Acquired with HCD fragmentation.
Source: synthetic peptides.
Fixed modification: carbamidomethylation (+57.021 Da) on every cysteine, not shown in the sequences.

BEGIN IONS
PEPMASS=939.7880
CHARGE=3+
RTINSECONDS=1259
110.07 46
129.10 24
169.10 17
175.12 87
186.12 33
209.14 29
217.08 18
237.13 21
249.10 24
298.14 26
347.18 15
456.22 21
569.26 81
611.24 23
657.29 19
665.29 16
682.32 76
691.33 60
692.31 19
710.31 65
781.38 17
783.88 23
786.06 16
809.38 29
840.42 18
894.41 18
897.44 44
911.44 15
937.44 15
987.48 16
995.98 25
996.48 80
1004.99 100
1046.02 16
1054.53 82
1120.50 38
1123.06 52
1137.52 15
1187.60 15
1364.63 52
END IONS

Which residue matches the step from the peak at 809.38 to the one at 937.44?
gap=128.06; residue=glutamine (Q); residue mass=128.06

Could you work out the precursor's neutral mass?
Using (m/z − 1.00728) × 3, the mass is 2816.342 Da.

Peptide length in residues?
The peptide is 25 residues long.

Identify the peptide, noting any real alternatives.
VSEEQHVQSGGLGKPFPEGERPCHR (99%)

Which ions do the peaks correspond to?
110.07: Imm-H, 169.10: b2-H2O, 175.12: y1, 186.12: internal GK, 209.14: internal HV-CO, 217.08: internal SE, 237.13: internal HV, 298.14: b3-H2O, 456.22: y7 2+, 569.26: y4, 657.29: internal PFPEGE, 682.32: y11-H2O 2+, 691.33: y11 2+, 692.31: b6-H2O, 710.31: b6, 781.38: a7, 783.88: y13 2+, 809.38: b7, 840.42: y14 2+, 894.41: y7-NH3, 897.44: y16 2+, 911.44: y7, 937.44: b8, 995.98: y18-H2O 2+, 996.48: y18-NH3 2+, 1004.99: y18 2+, 1046.02: y19-NH3 2+, 1054.53: y19 2+, 1120.50: b11-H2O, 1123.06: y20 2+, 1137.52: y9, 1364.63: y11-NH3

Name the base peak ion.
mz=1004.99; ion=y18 2+; description=the last 18 residues (QSGGLGKPFPEGERPCHR), charge 2+

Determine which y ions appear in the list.
y1, y4, y7, y9, y11, y13, y14, y16, y18, y19 and y20.

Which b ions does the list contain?
b6, b7 and b8.